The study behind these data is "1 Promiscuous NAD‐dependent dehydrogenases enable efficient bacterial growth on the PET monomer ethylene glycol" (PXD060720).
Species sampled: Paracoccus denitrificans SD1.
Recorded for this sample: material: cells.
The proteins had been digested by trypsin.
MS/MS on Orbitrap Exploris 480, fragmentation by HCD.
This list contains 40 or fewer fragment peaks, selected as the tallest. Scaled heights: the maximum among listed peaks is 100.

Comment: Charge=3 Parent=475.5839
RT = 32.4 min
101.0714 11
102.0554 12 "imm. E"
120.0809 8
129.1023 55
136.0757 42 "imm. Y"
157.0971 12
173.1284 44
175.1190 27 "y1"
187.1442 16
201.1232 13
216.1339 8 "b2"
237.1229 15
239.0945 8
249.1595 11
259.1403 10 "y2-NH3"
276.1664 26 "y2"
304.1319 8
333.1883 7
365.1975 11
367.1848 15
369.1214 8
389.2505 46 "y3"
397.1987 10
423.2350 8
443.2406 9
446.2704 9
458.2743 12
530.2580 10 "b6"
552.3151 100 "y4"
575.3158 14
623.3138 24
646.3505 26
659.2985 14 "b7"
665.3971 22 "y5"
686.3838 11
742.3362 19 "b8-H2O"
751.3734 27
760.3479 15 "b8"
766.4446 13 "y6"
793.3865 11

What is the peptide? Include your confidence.
SKGEGAETLYLTR
Confidence in the match: 98%
Likely co-fragmented peptide: GVM[Oxidation]AELTGR (2+), giving 157.0971 (b2) | 304.1319 (b3) | 333.1883 (y3) | 446.2704 (y4) | 575.3158 (y5) | 646.3505 (y6) | 793.3865 (y7)